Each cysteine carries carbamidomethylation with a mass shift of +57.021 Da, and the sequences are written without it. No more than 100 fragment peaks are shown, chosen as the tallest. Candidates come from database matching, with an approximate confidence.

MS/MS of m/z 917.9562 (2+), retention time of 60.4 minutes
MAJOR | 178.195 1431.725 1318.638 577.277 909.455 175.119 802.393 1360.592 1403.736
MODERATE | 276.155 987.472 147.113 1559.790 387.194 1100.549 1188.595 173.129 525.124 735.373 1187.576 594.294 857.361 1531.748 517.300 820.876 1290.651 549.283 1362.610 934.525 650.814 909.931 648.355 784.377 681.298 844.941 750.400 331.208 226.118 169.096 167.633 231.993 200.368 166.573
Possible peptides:
- REGSFPQGQLSMLQEK (confident)
Formula: C78H127N23O26S
Error: -3.5 ppm
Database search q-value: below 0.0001
Organism: Homo sapiens
Precursor neutral mass: 1833.898 Da
Interpreted peaks:
y1	147.113
y2	276.155
y4	517.300
y6	735.373
b5	577.277
b7	802.393
b9	987.472
b10	1100.549
b11	1187.576
b11++	594.294
b12	1318.638
b13	1431.725
b14	1559.790
y3-NH3	387.194
y14-H2O	1531.748
b7-H2O	784.377
b12-H2O++	650.814
a5	549.283
parent-NH3++	909.455
PQ internal	226.118

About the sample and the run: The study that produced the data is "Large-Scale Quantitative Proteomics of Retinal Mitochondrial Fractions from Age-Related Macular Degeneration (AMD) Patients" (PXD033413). The sample originates from Homo sapiens. Recorded for this sample: material: retinal pigment epithelium, organelle-enriched fraction; clinical group: no AMD (Minnesota Grading System stage 1). Digest: trypsin. Run on Orbitrap Fusion Lumos.